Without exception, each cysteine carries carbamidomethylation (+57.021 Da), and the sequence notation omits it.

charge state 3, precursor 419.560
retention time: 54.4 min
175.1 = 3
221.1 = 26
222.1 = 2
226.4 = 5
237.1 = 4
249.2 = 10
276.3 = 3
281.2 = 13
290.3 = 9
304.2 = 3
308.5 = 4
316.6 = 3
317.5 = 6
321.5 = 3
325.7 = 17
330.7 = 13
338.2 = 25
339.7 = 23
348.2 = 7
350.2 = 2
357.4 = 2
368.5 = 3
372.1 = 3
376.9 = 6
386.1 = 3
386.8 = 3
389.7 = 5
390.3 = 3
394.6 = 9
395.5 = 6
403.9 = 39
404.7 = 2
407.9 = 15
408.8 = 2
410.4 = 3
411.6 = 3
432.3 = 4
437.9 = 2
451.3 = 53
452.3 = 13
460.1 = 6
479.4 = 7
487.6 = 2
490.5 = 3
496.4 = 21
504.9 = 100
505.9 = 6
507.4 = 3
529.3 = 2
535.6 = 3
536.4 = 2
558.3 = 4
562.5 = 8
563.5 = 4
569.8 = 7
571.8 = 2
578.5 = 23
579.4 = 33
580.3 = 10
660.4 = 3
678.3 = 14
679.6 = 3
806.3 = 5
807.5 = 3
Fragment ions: 175.1 is y_1+ +R, 338.2 is y_2+ +Y, 451.3 is y_3+ +L, 579.4 is y_4+ +Q, 290.3 is y_4++, 325.7 is y_5++ +A, 504.9 is y_8++ +KET, 578.5 is y_9++ +F, 249.2 is b_2+ +TF, 304.2 is b_5++ +KET, 678.3 is b_6+ +A, 339.7 is b_6++, 403.9 is b_7++ +Q, 330.7 is b_6-H2O++, 221.1 is a_2+, 452.3 is y_3+ isotope, 580.3 is y_4+ isotope
Best match: TFKETAQLYR
Reliability: 0.99
Other possibilities: none
Molecular formula: C57H89N15O17 | Theoretical neutral mass: 1255.6561 Da | Share of listed intensity explained: 65% | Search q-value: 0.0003 | Observed mass: 1255.658 Da | Order not shown by the fragments: K3-T5

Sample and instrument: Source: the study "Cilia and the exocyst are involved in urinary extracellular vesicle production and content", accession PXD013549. The sample analysed here came from Canis lupus familiaris. Recorded for this sample: strain: MDCK; material: extracellular vesicles from conditioned medium; medium: MEM with 5% exosome-depleted FBS; extract: ultracentrifugation pellet, tryptic digest. Peptides were produced with trypsin as the protease. Mass spectrometer used: LTQ Orbitrap Elite. Expect fragment mass errors of up to 0.5 m/z.